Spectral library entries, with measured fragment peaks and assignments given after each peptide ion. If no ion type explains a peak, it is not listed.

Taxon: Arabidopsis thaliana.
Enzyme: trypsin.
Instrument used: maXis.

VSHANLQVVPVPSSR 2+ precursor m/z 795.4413
324.1624 25 b3+
395.2012 20 b4+
446.2367 28 y4+
622.3290 16 b6+
642.3566 100 y6+
741.4260 37 y7+
750.3806 19 b7+
840.4966 22 y8+
849.4606 32 b8+
948.5220 66 b9+
968.5530 33 y9+
1144.6516 25 b11+
1266.7188 21 y12+
Probability correct: 99%

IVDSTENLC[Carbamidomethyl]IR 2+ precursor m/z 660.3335
328.1863 8 b3+
444.2198 12 y7-H2O++
675.3601 13 y5+
804.4026 22 y6+
887.4427 8 y7-H2O+
905.4524 19 y7+
992.4824 34 y8+
1107.5062 100 y9+
Probability correct: 99%